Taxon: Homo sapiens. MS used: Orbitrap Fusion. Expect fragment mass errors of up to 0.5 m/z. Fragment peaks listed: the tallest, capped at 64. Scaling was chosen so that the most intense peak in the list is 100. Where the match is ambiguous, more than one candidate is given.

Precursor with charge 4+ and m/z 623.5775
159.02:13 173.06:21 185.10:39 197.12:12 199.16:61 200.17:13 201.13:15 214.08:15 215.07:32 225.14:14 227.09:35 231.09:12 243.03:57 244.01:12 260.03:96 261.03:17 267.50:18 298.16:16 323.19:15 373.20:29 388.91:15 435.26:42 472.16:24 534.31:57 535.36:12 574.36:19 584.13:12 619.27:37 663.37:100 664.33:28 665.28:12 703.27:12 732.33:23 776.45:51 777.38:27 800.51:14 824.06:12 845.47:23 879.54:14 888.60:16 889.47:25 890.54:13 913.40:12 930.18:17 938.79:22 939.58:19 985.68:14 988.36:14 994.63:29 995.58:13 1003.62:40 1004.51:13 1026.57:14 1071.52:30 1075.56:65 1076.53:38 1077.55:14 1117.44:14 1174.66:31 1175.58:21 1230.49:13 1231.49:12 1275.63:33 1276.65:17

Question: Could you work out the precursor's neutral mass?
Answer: It is 2490.281 Da, since (m/z − 1.00728) × 4 gives that value.

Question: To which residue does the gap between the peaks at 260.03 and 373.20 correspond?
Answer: Spacing 113.17 -> leucine or isoleucine (L/I), residue mass 113.08.

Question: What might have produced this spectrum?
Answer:
1. MQLLETEFSHTVGELIEVHLR[Label:13C(6)15N(4)], secure, 99%

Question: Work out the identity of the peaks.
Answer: 185.10 [y1], 298.16 [y2], 435.26 [y3], 534.31 [y4], 663.37 [y5], 776.45 [y6], 388.91 [y6++], 889.47 [y7], 1075.56 [y9], 1174.66 [y10], 1275.63 [y11], 824.06 [y14++], 888.60 [y15++], 1003.62 [y17++], 260.03 [b2], 373.20 [b3], 845.47 [b7], 732.33 [b19+++], 879.54 [y15-H2O++], 994.63 [y17-H2O++], 243.03 [b2-NH3], 619.27 [prec-H2O++++], 535.36 [y4 iso1], 664.33 [y5 iso1], 777.38 [y6 iso1], 890.54 [y7 iso1], 1076.53 [y9 iso1], 1175.58 [y10 iso1], 1276.65 [y11 iso1]

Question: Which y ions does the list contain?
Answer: y1, y2, y3, y4, y5, y6, y7, y9, y10, y11, y14, y15 and y17.

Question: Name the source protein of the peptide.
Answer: Mitotic spindle assembly checkpoint protein MAD1 (MAD1L1, Q9Y6D9), residues 675 to 695.

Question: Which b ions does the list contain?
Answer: b2, b3, b7 and b19.